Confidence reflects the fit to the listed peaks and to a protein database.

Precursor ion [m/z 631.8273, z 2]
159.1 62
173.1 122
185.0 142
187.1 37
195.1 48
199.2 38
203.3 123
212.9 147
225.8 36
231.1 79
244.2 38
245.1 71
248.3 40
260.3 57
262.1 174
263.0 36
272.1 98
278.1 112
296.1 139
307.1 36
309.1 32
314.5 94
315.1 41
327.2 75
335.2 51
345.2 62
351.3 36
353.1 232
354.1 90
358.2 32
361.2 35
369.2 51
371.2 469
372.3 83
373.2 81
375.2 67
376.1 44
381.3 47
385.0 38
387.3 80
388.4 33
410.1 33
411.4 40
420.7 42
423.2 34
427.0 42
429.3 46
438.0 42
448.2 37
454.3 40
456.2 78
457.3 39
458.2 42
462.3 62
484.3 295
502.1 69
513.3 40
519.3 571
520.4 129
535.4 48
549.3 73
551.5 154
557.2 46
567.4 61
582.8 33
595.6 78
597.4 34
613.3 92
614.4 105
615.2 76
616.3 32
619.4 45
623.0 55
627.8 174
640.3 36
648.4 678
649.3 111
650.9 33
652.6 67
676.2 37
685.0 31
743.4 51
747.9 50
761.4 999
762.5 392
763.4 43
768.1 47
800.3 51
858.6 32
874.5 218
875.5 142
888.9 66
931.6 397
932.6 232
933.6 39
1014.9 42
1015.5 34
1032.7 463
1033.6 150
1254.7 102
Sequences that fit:
* ETTGLIEGSIDK (confidence 99%)
Mods: none
Precursor error: -0.1 ppm
Matched intensity: 56%
Cleavages seen: 10 of 11
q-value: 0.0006
Order not fixed by the main ion series: D11-K12
Peaks accounted for: y7 = 761.4, y6 = 648.4, y5 = 519.3, b4-H2O = 371.2, y10 = 1032.7, y9 = 931.6, y7 13C = 762.5, b5-H2O = 484.3, y9 13C = 932.6, y8 = 874.5, y2 = 262.1, y10 13C = 1033.6, y8 13C = 875.5, y5 13C = 520.4, y6 13C = 649.3, b4-H2O 13C = 372.3, b2 = 231.1, y2-NH3 = 245.1, y3 = 375.2, y4 = 462.3, y11++ = 567.4, y7-H2O = 743.4, y2-H2O = 244.2, a4 = 361.2, b6-H2O = 597.4

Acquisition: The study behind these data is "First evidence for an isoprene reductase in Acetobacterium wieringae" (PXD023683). Conditions of this sample: organism: enrichment culture (Acetobacterium wieringae and Comamonas sp.); material: cells; medium: H2/bicarbonate minimal medium; treatment: isoprene; time: 10 days. The protease here was trypsin. Peptides were fragmented with HCD and the spectra were recorded on Orbitrap Fusion Lumos. Fragment masses are of low resolution, good to about 0.5 m/z.